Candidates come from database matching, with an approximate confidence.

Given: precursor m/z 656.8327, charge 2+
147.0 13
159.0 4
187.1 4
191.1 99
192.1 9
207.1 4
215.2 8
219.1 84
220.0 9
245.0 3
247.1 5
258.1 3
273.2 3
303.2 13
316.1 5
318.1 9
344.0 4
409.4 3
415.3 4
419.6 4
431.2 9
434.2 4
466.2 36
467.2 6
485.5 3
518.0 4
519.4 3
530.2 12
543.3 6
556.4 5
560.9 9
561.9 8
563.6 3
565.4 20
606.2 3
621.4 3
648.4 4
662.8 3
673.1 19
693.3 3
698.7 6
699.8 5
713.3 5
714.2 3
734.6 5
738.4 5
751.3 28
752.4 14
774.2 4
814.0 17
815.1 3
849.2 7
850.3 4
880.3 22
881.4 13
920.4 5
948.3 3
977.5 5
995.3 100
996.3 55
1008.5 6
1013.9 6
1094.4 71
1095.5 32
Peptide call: AFVDEWVYGVK
Confidence in the match: confident, 99%
Lower-ranked matches: none
Modified residues: none
Formula: C64H89N13O17
Calculated monoisotopic mass: 1311.6499 Da
Intensity explained: 71%
Bond coverage: 8 of 10
Species: Filifactor alocis
Order taken from the database: A1-F2, G9-V10
Peak identities:
* 147.0 = y1
* 303.2 = y3
* 466.2 = y4
* 565.4 = y5
* 751.3 = y6
* 880.3 = y7
* 995.3 = y8
* 1094.4 = y9
* 219.1 = b2
* 318.1 = b3
* 977.5 = y8-H2O
* 191.1 = a2
* 159.0 = immonium W
* 467.2 = y4 iso1
* 752.4 = y6 iso1
* 881.4 = y7 iso1
* 996.3 = y8 iso1
* 1095.5 = y9 iso1

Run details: Sample organism: Filifactor alocis. Recorded for this sample: material: cells; medium: fastidious anaerobe agar; time: 3 days; extract: tryptic digest (PreOmics iST). Cleaved with trypsin. Instrument: Orbitrap Fusion (fragmentation by HCD). Fragment m/z values are accurate only to about 0.5.